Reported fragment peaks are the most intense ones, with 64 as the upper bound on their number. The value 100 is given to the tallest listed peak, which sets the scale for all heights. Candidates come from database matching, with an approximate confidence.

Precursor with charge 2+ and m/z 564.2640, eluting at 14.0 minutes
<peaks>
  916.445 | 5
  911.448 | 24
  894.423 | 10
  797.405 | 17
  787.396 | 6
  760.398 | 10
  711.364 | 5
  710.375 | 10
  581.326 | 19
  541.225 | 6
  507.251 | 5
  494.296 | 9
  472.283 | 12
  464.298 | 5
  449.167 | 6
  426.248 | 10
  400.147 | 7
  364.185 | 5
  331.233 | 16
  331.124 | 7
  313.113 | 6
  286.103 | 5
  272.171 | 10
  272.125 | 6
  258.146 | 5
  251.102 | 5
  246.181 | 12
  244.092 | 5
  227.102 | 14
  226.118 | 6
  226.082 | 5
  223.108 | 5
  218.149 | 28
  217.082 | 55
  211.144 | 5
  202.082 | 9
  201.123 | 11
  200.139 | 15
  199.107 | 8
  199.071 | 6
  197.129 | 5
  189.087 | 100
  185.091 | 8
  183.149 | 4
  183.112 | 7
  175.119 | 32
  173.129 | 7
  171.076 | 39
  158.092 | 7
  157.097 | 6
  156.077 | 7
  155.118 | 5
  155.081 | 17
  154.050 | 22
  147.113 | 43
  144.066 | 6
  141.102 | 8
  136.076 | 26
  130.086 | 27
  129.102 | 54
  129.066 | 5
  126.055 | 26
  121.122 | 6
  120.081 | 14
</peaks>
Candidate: SENSESYLAK
Confidence: 99%
Modifications: none
Molecular formula: C47H74N12O20
Error: -0.7 ppm
Explained intensity: 58%
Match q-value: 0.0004
Protein match: Serine/threonine-protein kinase Nek2 (Nek2, O35942)
Position in protein: 396-405
Precursor neutral mass: 1126.513 Da
Order not fixed by the main ion series: S1-E2
Fragment assignments: [(129.102, "y1-H2O"), (130.086, "y1-NH3"), (136.076, "imm(Y)"), (147.113, "y1"), (189.087, "a2"), (199.071, "b2-H2O"), (200.139, "y2-H2O"), (201.123, "y2-NH3"), (202.082, "int(NS)"), (217.082, "b2"), (218.149, "y2"), (223.108, "int(SY-CO)"), (226.082, "int(EN-H2O)"), (244.092, "int(EN)"), (251.102, "int(SY)"), (313.113, "b3-H2O"), (331.124, "b3"), (331.233, "y3"), (364.185, "int(SYL)"), (400.147, "b4-H2O"), (494.296, "y4"), (581.326, "y5"), (710.375, "y6"), (797.405, "y7"), (894.423, "y8-NH3"), (911.448, "y8")]

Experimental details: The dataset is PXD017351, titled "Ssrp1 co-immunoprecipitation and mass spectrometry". Species of origin: Mus musculus. Experimental condition: strain: E14 embryonic stem cells; material: cells; treatment: control: 3HA tag only (empty pCAG-3HA); extract: anti-HA immunoprecipitation. Digestion was done with trypsin. Acquisition details: instrument Q Exactive, fragmentation HCD.